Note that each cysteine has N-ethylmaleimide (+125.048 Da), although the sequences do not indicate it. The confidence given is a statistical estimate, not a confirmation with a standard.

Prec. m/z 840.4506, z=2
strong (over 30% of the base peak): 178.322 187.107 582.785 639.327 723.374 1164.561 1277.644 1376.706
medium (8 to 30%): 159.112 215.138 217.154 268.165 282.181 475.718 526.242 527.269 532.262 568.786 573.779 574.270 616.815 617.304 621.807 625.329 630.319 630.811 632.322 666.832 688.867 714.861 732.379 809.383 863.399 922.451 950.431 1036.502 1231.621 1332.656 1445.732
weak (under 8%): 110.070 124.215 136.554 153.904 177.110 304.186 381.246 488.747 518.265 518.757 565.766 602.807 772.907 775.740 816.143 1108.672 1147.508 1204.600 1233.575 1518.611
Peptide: LTSPTHGDLNQLVSVV - confident, 99%
Modifications: none
Molecular formula: C73H122N20O25
Calculated mass: 1678.8890 Da
Residues the ladder does not order: L1-T2, S3-D8
Annotation: 110.070 immonium H; 159.112 internal-VS-CO; 187.107 internal-VS; 215.138 b2; 217.154 y2; 304.186 y3; 518.757 b10++; 573.779 b11-H2O++; 574.270 b11-NH3++; 582.785 b11++; 630.319 b12-H2O++; 630.811 b12-NH3++; 639.327 b12++; 688.867 b13++; 723.374 b14-H2O++; 732.379 b14++; 772.907 b15-H2O++; 809.383 b8; 922.451 b9; 1036.502 b10; 1164.561 b11; 1277.644 b12; 1376.706 b13; 1445.732 b14-H2O

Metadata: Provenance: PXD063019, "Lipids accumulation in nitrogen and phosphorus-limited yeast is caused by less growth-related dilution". Species listed for the study: Yarrowia lipolytica and Rhodotorula toruloides. Conditions of this sample: strain: IFO0880; material: cells; method: label-free data-dependent acquisition, Orbitrap Fusion Lumos. Cleavage enzyme: trypsin. The experiment used HCD for fragmentation.